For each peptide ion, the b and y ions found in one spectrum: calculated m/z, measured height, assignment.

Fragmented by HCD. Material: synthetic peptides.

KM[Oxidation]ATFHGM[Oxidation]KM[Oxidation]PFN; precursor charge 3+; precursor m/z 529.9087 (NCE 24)
133.061/54 "y1"
276.138/9 "b2"
366.679/42 "b6^2"
377.182/21 "y3"
395.189/13 "b7^2"
428.688/7 "y7^2"
468.707/7 "b8^2"
497.218/23 "y8^2"
532.754/11 "b9^2"
595.291/8 "b5"
606.272/32 "b10^2"
652.312/7 "y5"
656.794/27 "y11^2"
730.312/100 "y12^2"
732.350/10 "b6"
856.369/25 "y7"

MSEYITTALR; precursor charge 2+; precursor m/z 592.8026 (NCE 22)
175.119/7 "y1"
219.080/32 "b2"
288.203/7 "y2"
348.122/27 "b3"
359.240/12 "y3"
460.288/22 "y4"
483.766/8 "y8^2"
511.186/32 "b4"
527.282/9 "y9^2"
561.336/100 "y5"
624.270/19 "b5"
674.420/66 "y6"
725.317/4 "b6"
826.365/2 "b7"
837.483/52 "y7"
966.525/42 "y8"
1053.557/35 "y9"

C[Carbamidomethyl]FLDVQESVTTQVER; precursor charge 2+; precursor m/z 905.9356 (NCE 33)
175.119/29 "y1"
304.162/7 "y2"
308.106/98 "b2"
403.230/5 "y3"
421.190/41 "b3"
531.289/9 "y4"
536.217/62 "b4"
632.336/25 "y5"
635.286/8 "b5"
733.384/39 "y6"
832.452/22 "y7"
919.484/64 "y8"
1048.527/66 "y9"
1176.585/100 "y10"
1275.654/45 "y11"
1390.681/52 "y12"
1503.765/21 "y13"

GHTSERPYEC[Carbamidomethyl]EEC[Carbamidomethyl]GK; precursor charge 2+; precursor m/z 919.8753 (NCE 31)
147.113/13 "y1"
195.088/89 "b2"
204.134/40 "y2"
296.135/29 "b3"
364.165/100 "y3"
493.208/28 "y4"
512.210/11 "b5"
609.254/5 "b10^2"
622.250/10 "y5"
668.311/39 "b6"
673.775/19 "b11^2"
738.296/40 "b12^2"
782.281/30 "y6"
818.312/36 "b13^2"
822.835/53 "y13^2"
846.823/23 "b14^2"
891.365/15 "y14^2"
928.427/18 "b8"
1057.470/47 "b9"
1171.439/38 "y9"
1217.500/12 "b10"
1327.541/18 "y10"
1346.543/35 "b11"
1475.586/57 "b12"
1543.615/19 "y12"
1635.616/11 "b13"
1644.663/25 "y13"
1692.638/7 "b14"

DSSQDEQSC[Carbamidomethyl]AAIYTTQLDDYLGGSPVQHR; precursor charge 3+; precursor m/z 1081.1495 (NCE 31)
175.119/22 "y1"
203.066/22 "b2"
290.098/4 "b3"
312.178/27 "y2"
418.157/10 "b4"
419.220/6 "y8^2"
440.236/22 "y3"
475.762/4 "y9^2"
533.184/18 "b5"
557.294/4 "y10^2"
636.358/48 "y5"
662.226/12 "b6"
672.321/6 "y12^2"
723.390/17 "y6"
728.863/5 "y13^2"
780.411/24 "y7"
790.285/6 "b7"
792.892/5 "y14^2"
837.433/100 "y8"
843.416/14 "y15^2"
877.317/7 "b8"
893.940/17 "y16^2"
950.517/45 "y9"
975.471/39 "y17^2"
1032.013/16 "y18^2"
1067.532/12 "y19^2"
1103.050/11 "y20^2"
1113.580/30 "y10"
1179.422/7 "b11"
1183.066/12 "y21^2"
1226.582/29 "y22^2"
1228.607/25 "y11"
1290.611/12 "y23^2"
1292.506/4 "b12"
1343.634/34 "y12"
1355.132/8 "y24^2"
1456.718/25 "y13"
1584.776/11 "y14"
1685.824/12 "y15"
1786.872/14 "y16"
1949.935/9 "y17"

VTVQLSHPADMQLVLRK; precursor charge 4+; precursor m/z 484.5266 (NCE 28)
147.113/5 "y1"
201.123/76 "b2"
258.187/7 "y4^2"
303.214/7 "y2"
314.729/7 "y5^2"
378.758/2 "y6^2"
390.894/8 "y10^3"
416.298/38 "y3"
428.250/2 "b4"
436.580/2 "y11^3"
444.278/12 "y7^2"
465.591/1 "y12^3"
501.792/2 "y8^2"
503.285/16 "y13^3"
515.366/56 "y4"
524.775/5 "b10^2"
537.310/5 "y9^2"
545.971/16 "y14^3"
578.994/49 "y15^3"
585.837/61 "y10^2"
612.677/18 "y16^3"
628.450/47 "y5"
654.366/30 "y11^2"
697.882/51 "y12^2"
754.424/100 "y13^2"
756.509/12 "y6"
818.454/76 "y14^2"
887.549/8 "y7"
1002.576/4 "y8"
1048.542/4 "b10"
1073.614/5 "y9"
1170.666/37 "y10"
1179.583/2 "b11"

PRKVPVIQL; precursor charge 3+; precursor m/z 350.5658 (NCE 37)
132.102/92 "y1"
241.166/18 "b4^2"
254.161/53 "b2"
289.692/90 "b5^2"
339.227/51 "b6^2"
382.256/41 "b3"
481.325/100 "b4"
578.377/13 "b5"
677.446/48 "b6"

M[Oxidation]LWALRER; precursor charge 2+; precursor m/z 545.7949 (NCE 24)
175.119/100 "y1"
261.127/30 "b2"
304.162/8 "y2"
415.735/19 "y6^2"
447.206/23 "b3"
518.243/39 "b4"
573.347/5 "y4"
644.384/7 "y5"
830.463/18 "y6"
916.471/73 "b7"